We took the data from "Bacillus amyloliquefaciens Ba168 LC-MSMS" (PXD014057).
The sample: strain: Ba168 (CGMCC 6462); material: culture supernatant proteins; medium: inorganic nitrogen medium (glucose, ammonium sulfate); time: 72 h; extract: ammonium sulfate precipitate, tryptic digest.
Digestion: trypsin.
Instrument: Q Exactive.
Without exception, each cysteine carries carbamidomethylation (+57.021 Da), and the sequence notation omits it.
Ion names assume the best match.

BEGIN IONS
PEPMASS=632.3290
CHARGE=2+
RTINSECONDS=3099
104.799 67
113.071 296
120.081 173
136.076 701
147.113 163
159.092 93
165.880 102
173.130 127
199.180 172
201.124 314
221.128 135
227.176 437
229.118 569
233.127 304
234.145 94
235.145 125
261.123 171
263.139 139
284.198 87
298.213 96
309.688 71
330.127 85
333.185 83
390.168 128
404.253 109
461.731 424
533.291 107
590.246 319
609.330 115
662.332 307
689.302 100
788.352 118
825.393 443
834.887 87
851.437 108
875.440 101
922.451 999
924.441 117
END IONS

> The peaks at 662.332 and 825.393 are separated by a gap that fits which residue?
gap=163.061; residue=tyrosine (Y); residue mass=163.063

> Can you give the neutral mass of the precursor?
The expression (m/z − 1.00728) × 2 evaluates to 1262.643 Da.

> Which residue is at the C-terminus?
Lysine (K).

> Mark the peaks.
136.076: imm. Y
147.113: y1
201.124: a2
229.118: b2
233.127: int. PY-CO
234.145: y2
261.123: int. PY
330.127: int. EEA
390.168: int. PYE
404.253: y4
461.731: y8++
533.291: y5
590.246: int. PYEEA
662.332: y6
825.393: y7
922.451: y8

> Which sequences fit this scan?
LDIPYEEAVSK
Confidence in the match: 0.99

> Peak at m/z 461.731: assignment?
What appears at m/z 461.731 is y8++, namely the last 8 residues (PYEEAVSK), charge 2+.

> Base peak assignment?
The peak at m/z 922.451 is the ion y8, which here means the last 8 residues (PYEEAVSK), charge 1+.

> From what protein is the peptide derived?
Glutamate synthase large subunit (gltB, A0AAP3YAL2), residues 695 to 705; the same sequence is also encoded elsewhere (other genes: 1).

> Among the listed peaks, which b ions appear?
b2.